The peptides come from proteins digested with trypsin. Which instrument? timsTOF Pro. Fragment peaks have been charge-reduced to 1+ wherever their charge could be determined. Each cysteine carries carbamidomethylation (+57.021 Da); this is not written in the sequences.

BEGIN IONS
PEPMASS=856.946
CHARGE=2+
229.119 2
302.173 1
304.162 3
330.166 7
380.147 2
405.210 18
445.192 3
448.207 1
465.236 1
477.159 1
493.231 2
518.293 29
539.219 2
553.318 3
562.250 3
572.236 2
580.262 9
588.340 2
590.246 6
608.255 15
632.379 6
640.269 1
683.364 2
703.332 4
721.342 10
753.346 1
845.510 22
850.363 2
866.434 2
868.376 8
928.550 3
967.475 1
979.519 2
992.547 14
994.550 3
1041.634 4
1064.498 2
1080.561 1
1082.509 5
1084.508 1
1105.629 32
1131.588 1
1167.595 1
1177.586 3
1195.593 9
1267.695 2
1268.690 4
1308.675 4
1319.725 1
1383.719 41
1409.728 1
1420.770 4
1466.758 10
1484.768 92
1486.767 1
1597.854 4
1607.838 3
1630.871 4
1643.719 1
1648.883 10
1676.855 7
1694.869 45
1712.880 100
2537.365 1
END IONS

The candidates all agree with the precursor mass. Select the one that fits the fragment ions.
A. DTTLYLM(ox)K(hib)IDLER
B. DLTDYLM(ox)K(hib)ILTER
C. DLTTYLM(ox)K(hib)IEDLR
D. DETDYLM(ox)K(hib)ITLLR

Candidate B.

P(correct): 90%
Peak labels: b2 (229.119), a3 (302.173), y2 (304.162), b3 (330.166), internal-TDY (380.147), y3 (405.210), b4 (445.192), internal-LTDY (493.231), y4 (518.293), internal-DYLM(ox) (539.219), y8²⁺ (553.318), a5 (580.262), internal-LM(ox)K(hib)I (588.340), b5-H2O (590.246), b5 (608.255), y10-H2O²⁺ (683.364), b6-H2O (703.332), b6 (721.342), y6 (845.510), b7-H2O (850.363), b7 (868.376), y7-CH4SO (928.550), y7 (992.547), y8-CH4SO (1041.634), b8-H2O (1064.498), b8 (1082.509), y8 (1105.629), b9-CH4SO (1131.588), a9 (1167.595), b9-H2O (1177.586), b9 (1195.593), y9 (1268.690), b10 (1308.675), y10-CH4SO (1319.725), y10 (1383.719), b11 (1409.728), y11-CH4SO (1420.770), y11-H2O (1466.758), y11 (1484.768), y12 (1597.854), p (1712.880)